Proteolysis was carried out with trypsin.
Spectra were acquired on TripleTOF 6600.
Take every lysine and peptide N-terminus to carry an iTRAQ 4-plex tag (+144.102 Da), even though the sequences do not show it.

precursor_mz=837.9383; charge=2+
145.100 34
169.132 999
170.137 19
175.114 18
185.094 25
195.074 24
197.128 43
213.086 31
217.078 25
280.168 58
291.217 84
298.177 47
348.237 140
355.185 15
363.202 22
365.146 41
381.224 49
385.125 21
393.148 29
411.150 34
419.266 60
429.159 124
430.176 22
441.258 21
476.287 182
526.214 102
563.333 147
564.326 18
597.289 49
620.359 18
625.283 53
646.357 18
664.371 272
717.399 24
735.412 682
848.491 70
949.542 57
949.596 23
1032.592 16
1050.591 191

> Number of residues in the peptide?
Residue count: 14.

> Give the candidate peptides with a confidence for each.
1) HVESM(ox)ASLPSGAGK: very strong, 98%

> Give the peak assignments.
476.287 = y4, 563.333 = y5, 348.237 = y2, 291.217 = y1, 419.266 = y3, 597.289 = b4, 381.224 = b2

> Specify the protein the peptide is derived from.
acetate--CoA ligase (COLO4_13414, A0A1R3JWN2), residues 15 to 28.

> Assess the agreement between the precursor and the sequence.
Against the calculated m/z of 837.9398, the error is -1.8 ppm.